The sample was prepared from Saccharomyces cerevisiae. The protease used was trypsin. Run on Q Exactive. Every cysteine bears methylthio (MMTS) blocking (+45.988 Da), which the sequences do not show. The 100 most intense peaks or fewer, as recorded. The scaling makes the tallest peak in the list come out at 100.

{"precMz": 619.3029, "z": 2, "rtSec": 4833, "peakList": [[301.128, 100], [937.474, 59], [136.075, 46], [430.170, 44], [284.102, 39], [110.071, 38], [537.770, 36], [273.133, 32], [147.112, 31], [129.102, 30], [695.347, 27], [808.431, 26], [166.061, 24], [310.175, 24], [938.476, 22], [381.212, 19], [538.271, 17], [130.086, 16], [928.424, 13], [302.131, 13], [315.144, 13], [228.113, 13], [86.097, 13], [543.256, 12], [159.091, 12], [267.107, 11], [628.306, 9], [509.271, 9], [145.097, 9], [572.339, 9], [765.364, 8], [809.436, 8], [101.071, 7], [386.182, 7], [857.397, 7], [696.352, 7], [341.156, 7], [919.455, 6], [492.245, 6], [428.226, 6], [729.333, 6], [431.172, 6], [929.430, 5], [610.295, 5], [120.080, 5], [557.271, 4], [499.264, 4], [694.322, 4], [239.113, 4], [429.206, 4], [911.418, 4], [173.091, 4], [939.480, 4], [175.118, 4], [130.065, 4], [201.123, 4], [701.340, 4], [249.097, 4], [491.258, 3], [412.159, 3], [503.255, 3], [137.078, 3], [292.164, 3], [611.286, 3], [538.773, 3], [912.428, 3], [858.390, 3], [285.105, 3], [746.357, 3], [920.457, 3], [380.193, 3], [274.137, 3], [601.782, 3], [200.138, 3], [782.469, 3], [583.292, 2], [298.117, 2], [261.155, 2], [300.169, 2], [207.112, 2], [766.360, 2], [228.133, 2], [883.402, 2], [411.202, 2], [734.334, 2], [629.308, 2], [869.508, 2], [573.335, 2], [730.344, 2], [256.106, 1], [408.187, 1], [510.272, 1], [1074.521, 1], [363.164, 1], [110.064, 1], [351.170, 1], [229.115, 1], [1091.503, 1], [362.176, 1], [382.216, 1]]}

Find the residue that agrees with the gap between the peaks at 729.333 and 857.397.
Difference 128.064, in line with glutamine (Q) (residue mass 128.059).

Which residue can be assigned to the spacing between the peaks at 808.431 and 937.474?
It works out to 129.043, which fits glutamate (E) (residue mass 129.043).

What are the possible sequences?
YHEIWQAYK, probability 0.99

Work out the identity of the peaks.
147.112,y(1)
310.175,y(2)
381.212,y(3)
509.271,y(4)
695.347,y(5)
808.431,y(6)
937.474,y(7)
537.770,y(8)²⁺
301.128,b(2)
430.170,b(3)
543.256,b(4)
729.333,b(5)
857.397,b(6)
928.424,b(7)
129.102,y(1)-H2O
130.086,y(1)-NH3
292.164,y(2)-H2O
491.258,y(4)-H2O
492.245,y(4)-NH3
919.455,y(7)-H2O
412.159,b(3)-H2O
273.133,a(2)
701.340,a(5)
610.295,prec-H2O²⁺
239.113,int(HE-CO)
249.097,int(HE-H2O)
267.107,int(HE)
300.169,int(IW)
315.144,int(WQ)
363.164,int(QAY)
380.193,int(HEI)
386.182,int(WQA)
428.226,int(IWQ)
499.264,int(IWQA)
557.271,int(EIWQ)
86.097,L/I immonium
101.071,Q immonium
110.071,H immonium
136.075,Y immonium
159.091,W immonium
137.078,Y immonium+i
274.137,a(2)+i
302.131,b(2)+i
382.216,y(3)+i
431.172,b(3)+i
510.272,y(4)+i
538.271,y(8)²⁺+i
538.773,y(8)²⁺+2i
696.352,y(5)+i
809.436,y(6)+i
920.457,y(7)-H2O+i
929.430,b(7)+i
938.476,y(7)+i
939.480,y(7)+2i